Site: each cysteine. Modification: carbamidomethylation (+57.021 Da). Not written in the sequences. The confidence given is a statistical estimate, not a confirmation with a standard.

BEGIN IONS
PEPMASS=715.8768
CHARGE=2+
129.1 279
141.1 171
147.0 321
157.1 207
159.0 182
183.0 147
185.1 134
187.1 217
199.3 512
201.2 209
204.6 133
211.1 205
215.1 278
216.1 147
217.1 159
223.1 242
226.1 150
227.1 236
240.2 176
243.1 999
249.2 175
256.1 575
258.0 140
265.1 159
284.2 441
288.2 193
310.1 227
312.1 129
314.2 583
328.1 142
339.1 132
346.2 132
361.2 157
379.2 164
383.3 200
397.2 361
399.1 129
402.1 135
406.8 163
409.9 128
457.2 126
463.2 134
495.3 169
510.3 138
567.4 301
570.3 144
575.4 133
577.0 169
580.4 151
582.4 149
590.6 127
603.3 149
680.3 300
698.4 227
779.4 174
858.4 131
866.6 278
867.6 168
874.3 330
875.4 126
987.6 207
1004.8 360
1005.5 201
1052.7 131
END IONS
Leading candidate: [-17.0265]-QGIPWWLGLSYK
Chance of being right: 0.80
Not ruled out: [-17.0265]-QGLPWWLGISYK (0.15)
The sequence fits with Ile and with Leu.
Explained peaks for the first candidate:
y1-H2O	129.1
a2	141.1
y1	147.0
imm. W	159.0
b3-NH3	265.1
y2	310.1
b4-H2O	361.2
b4	379.2
y3	397.2
y4	510.3
y5	567.4
y9++	575.4
y6	680.3
y7	866.6
y7 13C	867.6

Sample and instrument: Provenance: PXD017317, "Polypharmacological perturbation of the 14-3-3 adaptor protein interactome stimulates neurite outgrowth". The sample material stems from Rattus norvegicus. Recorded for this sample: material: cortical neuron lysate; time: 7 days in vitro; extract: GST-14-3-3 epsilon pull-down. The proteins were cleaved with trypsin. Instrument = Orbitrap Fusion. Expect fragment mass errors of up to 0.5 m/z.